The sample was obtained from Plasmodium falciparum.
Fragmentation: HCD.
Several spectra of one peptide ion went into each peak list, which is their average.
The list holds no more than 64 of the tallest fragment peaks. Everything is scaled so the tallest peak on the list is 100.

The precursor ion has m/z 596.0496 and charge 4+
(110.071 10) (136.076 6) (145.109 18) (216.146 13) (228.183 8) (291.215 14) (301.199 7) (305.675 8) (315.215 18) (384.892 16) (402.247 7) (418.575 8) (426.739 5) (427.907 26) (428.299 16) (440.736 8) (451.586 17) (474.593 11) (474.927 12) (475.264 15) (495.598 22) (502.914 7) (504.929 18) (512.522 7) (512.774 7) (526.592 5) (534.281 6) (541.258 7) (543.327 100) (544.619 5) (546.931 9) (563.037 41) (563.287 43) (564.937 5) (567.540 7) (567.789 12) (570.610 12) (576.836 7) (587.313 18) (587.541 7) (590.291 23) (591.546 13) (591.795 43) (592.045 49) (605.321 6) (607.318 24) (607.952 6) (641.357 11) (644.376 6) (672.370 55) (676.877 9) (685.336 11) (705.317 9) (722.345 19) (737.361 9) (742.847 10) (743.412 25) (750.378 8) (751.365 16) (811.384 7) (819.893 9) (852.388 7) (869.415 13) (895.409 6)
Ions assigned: b4 = 543.327; b5 = 672.370; p-NH3++++ 13C = 592.045; p-NH3++++ = 591.795; b9+++ = 427.907; b6 = 743.412; y4 = 607.318; y4-NH3 = 590.291; y5 = 722.345; b2 = 315.215; whole tag = 145.109; b11+++ = 504.929; b10+++ = 451.586; y10++ = 751.365; b8+++ = 384.892; b3 = 428.299; int DK[+144.1021]S = 475.264; p-H2O++++ = 591.546; y6 = 869.415; b1 = 216.146; y12+++ = 570.610; b9++ = 641.357; y10-NH3++ = 742.847; imm(H) = 110.071; b10++ = 676.877; y5-NH3 = 705.317; y11+++ = 546.931; y11++ = 819.893; b16+++ = 750.378; b7++ = 440.736; int K[+144.1021]E = 402.247; b8++ = 576.836; y6-NH3 = 852.388; y11-NH3++ = 811.384; a5 = 644.376
Potential peptides:
#1 [+144.1021]-AVLDEAHK[+144.1021]EAC[+57.0215]FDK[+144.1021]SDN, 0.99
PTMs: an iTRAQ 4-plex tag on the N-terminus, an iTRAQ 4-plex tag on K8, carbamidomethylation on C11 and an iTRAQ 4-plex tag on K14
Intensity explained: 68%
Residues whose order the peaks leave open: K14-D16